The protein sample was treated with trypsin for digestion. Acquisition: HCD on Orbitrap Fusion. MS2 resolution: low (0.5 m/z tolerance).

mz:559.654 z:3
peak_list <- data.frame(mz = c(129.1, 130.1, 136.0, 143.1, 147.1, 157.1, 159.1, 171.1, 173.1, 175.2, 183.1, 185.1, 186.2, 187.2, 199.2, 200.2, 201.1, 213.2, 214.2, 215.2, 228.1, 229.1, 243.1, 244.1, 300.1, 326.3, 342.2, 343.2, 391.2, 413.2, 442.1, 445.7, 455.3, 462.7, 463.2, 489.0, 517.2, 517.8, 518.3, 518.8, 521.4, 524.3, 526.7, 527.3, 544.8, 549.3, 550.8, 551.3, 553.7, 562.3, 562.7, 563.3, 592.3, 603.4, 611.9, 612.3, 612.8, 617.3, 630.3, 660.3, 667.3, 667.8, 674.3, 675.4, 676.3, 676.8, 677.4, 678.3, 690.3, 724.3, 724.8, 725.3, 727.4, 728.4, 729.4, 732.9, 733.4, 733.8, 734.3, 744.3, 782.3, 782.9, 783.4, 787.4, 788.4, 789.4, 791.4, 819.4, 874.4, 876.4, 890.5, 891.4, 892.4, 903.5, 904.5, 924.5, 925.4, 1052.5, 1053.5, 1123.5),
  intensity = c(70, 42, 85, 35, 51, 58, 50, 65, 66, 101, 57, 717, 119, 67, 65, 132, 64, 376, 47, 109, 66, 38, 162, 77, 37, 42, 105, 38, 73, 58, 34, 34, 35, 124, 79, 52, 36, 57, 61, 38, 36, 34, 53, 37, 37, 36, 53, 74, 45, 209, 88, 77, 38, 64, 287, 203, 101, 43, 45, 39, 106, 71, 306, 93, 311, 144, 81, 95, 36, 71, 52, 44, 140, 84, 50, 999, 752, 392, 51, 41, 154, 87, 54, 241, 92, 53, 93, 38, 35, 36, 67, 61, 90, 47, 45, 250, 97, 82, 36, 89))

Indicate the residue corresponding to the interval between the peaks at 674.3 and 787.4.
The residue matching the gap of 113.1 is leucine or isoleucine (L/I), residue mass 113.1.

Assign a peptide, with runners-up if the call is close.
LVLEVAQHLGQNTVR
Est. probability: 0.99

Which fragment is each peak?
  175.2 y1
  617.3 y5
  674.3 y6
  787.4 y7
  924.5 y8
  462.7 y8++
  1052.5 y9
  526.7 y9++
  1123.5 y10
  562.3 y10++
  611.9 y11++
  676.3 y12++
  732.9 y13++
  782.3 y14++
  213.2 b2
  326.3 b3
  455.3 b4
  890.5 b8
  157.1 y1-H2O
  667.3 y12-H2O++
  185.1 a2
  675.4 y6 13C
  788.4 y7 13C
  925.4 y8 13C
  1053.5 y9 13C

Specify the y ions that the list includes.
y1, y5, y6, y7, y8, y9, y10, y11, y12, y13 and y14.

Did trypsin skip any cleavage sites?
No, none.

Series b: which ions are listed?
b2, b3, b4 and b8.

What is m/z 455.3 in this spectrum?
The annotation at m/z 455.3 is b4, which stands for the first 4 residues (LVLE), charge 1+.